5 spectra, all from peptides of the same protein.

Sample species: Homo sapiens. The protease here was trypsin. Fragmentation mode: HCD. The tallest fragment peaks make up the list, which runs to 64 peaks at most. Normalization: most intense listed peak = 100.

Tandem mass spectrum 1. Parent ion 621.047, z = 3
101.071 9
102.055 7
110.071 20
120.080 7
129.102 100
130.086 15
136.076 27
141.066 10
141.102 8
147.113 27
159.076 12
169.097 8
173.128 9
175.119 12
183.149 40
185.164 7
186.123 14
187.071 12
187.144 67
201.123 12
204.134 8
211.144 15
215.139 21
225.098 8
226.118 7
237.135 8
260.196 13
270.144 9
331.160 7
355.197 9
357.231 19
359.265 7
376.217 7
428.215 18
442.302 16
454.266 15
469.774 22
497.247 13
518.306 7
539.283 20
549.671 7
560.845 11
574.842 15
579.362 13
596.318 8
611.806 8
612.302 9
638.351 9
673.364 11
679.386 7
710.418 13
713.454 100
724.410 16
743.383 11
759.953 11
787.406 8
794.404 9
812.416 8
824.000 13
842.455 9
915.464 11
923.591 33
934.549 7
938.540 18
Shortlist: {"TLKVHSSGKPIPASVVLK": "99%"}
Marked peaks:
  110.071 imm(H)
  129.102 y1-H2O
  130.086 y1-NH3
  141.066 AS-H2O internal
  141.102 PA-CO internal
  147.113 y1
  159.076 AS internal
  169.097 PA internal
  183.149 PI-CO internal
  186.123 GK internal
  187.144 a2
  211.144 PI internal
  215.139 b2
  225.098 HS internal
  237.135 VH internal
  260.196 y2
  355.197 PASV internal
  357.231 y7 2+
  359.265 y3
  442.302 b4
  454.266 PASVV internal
  469.774 b9 2+
  549.671 y16 3+
  574.842 b11 2+
  579.362 b5
  710.418 y14 2+
  713.454 y7
  759.953 y15 2+
  824.000 y16 2+
  923.591 y9
  938.540 b9

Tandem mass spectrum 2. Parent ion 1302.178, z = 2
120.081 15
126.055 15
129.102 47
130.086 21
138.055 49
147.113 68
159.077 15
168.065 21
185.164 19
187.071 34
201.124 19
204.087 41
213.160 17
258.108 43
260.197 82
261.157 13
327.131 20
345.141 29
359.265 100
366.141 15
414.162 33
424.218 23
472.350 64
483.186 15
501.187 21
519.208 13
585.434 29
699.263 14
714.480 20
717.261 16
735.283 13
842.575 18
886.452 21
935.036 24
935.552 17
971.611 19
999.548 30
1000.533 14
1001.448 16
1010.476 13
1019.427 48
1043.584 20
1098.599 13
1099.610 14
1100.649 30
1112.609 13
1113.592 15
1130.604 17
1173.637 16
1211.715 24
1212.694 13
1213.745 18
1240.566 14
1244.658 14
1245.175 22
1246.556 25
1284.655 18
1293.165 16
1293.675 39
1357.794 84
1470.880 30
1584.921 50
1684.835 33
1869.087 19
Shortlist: {"DAASSSSEGNLNLGSLEEKEIIVIK": "99%"}
Marked peaks:
  129.102 y1-H2O
  130.086 y1-NH3
  147.113 y1
  159.077 a2
  185.164 IV-CO internal
  187.071 b2
  201.124 SL internal
  213.160 IV internal
  258.108 b3
  260.197 y2
  327.131 b4-H2O
  345.141 b4
  359.265 y3
  414.162 b5-H2O
  472.350 y4
  519.208 b6
  585.434 y5
  714.480 y6
  717.261 b8-H2O
  735.283 b8
  842.575 y7
  935.036 y17 2+
  971.611 y8
  1001.448 b20-NH3 2+
  1019.427 b11
  1100.649 y9
  1213.745 y10
  1244.658 y24 2+
  1246.556 b13
  1293.165 p-H2O 2+
  1293.675 p-H2O 2+ M+1
  1357.794 y12
  1470.880 y13
  1584.921 y14
  1869.087 y17

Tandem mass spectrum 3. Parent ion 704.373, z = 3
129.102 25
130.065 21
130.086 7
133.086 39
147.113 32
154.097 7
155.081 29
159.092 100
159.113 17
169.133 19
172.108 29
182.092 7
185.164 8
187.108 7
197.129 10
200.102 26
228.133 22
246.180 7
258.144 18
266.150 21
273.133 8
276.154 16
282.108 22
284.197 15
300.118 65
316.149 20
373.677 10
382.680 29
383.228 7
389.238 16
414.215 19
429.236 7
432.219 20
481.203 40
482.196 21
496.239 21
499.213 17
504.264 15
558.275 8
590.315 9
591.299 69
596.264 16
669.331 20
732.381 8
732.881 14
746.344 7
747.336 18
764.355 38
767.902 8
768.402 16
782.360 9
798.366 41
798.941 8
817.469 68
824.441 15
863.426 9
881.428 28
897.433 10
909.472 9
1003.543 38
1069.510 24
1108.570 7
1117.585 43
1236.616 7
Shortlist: {"QAPSDPVSVLNWLLSDLQ(deam)K": "99%"}
Marked peaks:
  129.102 y1-H2O
  130.086 y1-NH3
  147.113 y1
  159.092 imm(W)
  159.113 VS-CO internal
  169.133 PV-CO internal
  172.108 a2
  182.092 b2-H2O
  187.108 VS internal
  197.129 PV internal
  200.102 b2
  228.133 LN internal
  258.144 y2-H2O
  276.154 y2
  282.108 PSD-H2O internal
  300.118 PSD internal
  316.149 LSD internal
  383.228 PVSV internal
  389.238 y3
  414.215 LNW internal
  429.236 LLSD internal
  481.203 b5-H2O
  496.239 PSDPV internal
  499.213 b5
  504.264 y4
  591.299 y5
  596.264 b6
  764.355 b8-H2O
  782.360 b8
  817.469 y7
  863.426 b9-H2O
  881.428 b9
  1003.543 y8
  1108.570 b11
  1117.585 y9

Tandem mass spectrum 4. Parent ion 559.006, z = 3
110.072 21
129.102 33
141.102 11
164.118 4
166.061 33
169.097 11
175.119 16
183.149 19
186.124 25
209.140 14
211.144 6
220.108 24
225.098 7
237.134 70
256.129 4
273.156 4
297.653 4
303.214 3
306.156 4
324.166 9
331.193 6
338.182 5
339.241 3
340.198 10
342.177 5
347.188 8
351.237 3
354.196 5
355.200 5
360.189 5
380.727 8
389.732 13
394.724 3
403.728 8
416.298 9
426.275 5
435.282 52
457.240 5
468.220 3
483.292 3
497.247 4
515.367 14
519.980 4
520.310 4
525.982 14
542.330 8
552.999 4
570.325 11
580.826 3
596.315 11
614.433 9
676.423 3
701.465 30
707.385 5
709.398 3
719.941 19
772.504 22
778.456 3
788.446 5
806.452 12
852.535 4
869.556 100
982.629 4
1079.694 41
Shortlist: {"VHSSGKPIPASVVLKR": "99%"}
Marked peaks:
  110.072 imm(H)
  141.102 PA-CO internal
  169.097 PA internal
  175.119 y1
  183.149 PI-CO internal
  186.124 GK internal
  209.140 a2
  211.144 PI internal
  225.098 HS internal
  237.134 b2
  256.129 PAS internal
  273.156 SGK internal
  303.214 y2
  306.156 b3-H2O
  324.166 b3
  338.182 b7-H2O 2+
  339.241 KPI internal
  347.188 b7 2+
  351.237 y6 2+
  355.200 PASV internal
  360.189 SSGK internal
  394.724 b8-H2O 2+
  403.728 b8 2+
  416.298 y3
  426.275 y8-H2O 2+
  435.282 y8 2+
  468.220 b5
  515.367 y4
  525.982 y15 3+
  552.999 p-H2O 3+
  580.826 b12 2+
  596.315 b6
  614.433 y5
  676.423 y13 2+
  701.465 y6
  719.941 y14 2+
  772.504 y7
  778.456 a8
  788.446 b8-H2O
  806.452 b8
  852.535 y8-NH3
  869.556 y8
  1079.694 y10

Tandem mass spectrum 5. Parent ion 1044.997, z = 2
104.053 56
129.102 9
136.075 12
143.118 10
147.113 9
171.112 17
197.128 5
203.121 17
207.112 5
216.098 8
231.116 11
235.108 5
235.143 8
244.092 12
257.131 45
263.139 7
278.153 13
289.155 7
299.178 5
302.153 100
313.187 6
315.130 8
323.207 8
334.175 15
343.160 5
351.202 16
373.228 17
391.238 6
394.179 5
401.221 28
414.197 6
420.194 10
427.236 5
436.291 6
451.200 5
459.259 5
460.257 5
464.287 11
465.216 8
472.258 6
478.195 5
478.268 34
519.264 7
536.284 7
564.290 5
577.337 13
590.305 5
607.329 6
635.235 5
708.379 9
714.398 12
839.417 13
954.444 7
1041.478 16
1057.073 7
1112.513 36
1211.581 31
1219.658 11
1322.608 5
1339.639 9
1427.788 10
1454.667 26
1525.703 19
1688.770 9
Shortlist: {"GLMVYAN(deam)QVASDMMVSLMK": "98%"}
Marked peaks:
  104.053 imm(M)
  129.102 y1-H2O
  136.075 imm(Y)
  143.118 a2
  147.113 y1
  171.112 b2
  203.121 MV-CO internal
  207.112 YA-CO internal
  216.098 N(deam)Q-CO internal
  231.116 MV internal
  235.108 YA internal
  235.143 VY-CO internal
  244.092 N(deam)Q internal
  263.139 VY internal
  278.153 y2
  302.153 b3
  315.130 AN(deam)Q internal
  334.175 VYA internal
  343.160 N(deam)QV internal
  373.228 y3-H2O
  391.238 y3
  394.179 MVY internal
  401.221 b4
  414.197 AN(deam)QV internal
  460.257 y4-H2O
  465.216 MVYA internal
  478.195 YAN(deam)Q internal
  478.268 y4
  577.337 y5
  708.379 y6
  839.417 y7
  954.444 y8
  1041.478 y9
  1112.513 y10
  1211.581 y11
  1322.608 y12-NH3
  1339.639 y12
  1454.667 y13
  1525.703 y14
  1688.770 y15

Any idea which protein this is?
A-kinase anchor protein 4 (AKAP4, Q5JQC9).

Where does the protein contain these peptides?
DAASSSSEGNLNLGSLEEKEIIVIK (59-83), QAPSDPVSVLNWLLSDLQK (102-120), GLMVYANQVASDMMVSLMK (332-350), TLKVHSSGKPIPASVVLK (351-368), VHSSGKPIPASVVLKR (354-369).

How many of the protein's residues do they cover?
The covered part amounts to 82 of 854 residues (10%).